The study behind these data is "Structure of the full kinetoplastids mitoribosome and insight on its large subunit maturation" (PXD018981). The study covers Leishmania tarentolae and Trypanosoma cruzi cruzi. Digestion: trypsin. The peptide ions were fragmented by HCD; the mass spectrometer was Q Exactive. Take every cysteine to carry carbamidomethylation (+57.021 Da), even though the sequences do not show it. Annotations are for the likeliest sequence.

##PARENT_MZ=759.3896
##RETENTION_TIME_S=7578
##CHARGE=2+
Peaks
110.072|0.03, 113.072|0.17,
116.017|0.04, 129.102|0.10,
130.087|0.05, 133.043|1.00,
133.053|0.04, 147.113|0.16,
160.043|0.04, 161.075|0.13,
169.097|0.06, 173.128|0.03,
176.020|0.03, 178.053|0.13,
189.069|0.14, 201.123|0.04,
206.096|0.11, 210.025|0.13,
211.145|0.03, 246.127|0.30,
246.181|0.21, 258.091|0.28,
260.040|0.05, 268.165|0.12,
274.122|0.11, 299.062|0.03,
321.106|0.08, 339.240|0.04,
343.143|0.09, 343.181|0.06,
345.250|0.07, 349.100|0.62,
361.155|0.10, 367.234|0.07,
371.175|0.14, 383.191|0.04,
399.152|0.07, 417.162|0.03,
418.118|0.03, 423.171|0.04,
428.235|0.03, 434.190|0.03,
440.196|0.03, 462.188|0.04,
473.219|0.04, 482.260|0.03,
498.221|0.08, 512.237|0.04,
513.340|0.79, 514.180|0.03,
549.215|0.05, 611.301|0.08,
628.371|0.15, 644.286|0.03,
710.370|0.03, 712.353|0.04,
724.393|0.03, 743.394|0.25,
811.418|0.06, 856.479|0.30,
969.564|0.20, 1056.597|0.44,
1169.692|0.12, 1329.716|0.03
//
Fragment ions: 147.113 -> y1 +K | 246.181 -> y2 +V | 345.250 -> y3 +V | 513.340 -> y5 +PA | 628.371 -> y6 +D | 743.394 -> y7 +D | 856.479 -> y8 +L | 969.564 -> y9 +L | 1056.597 -> y10 +S | 1329.716 -> y12 +CL | 189.069 -> b2 +GM | 349.100 -> b3 +C | 462.188 -> b4 +L | 549.215 -> b5 +S | 129.102 -> y1-H2O | 130.087 -> y1-NH3 | 644.286 -> b6-H2O | 161.075 -> a2 | 321.106 -> a3 | 434.190 -> a4 | 169.097 -> int PA | 173.128 -> int LS-CO | 201.123 -> int LS | 246.127 -> int CL-CO | 268.165 -> int PAV | 274.122 -> int CL | 343.143 -> int CLS-H2O | 361.155 -> int CLS | 367.234 -> int PAVV | 383.191 -> int DPAV | 399.152 -> int DDPA | 133.043 -> immonium C(cam)
Likeliest peptide: GMCLSLLDDPAVVK, probability 99%
Modifications: only the fixed ones
Share of listed intensity explained: 74%
Bond coverage: 11 of 13
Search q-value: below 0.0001
Protein: [acyl-carrier-protein] S-malonyltransferase (LtaPh_3535100, A0A640KTC9)
Residues: 16-29
Residues whose order the peaks leave open: G1-M2, P10-A11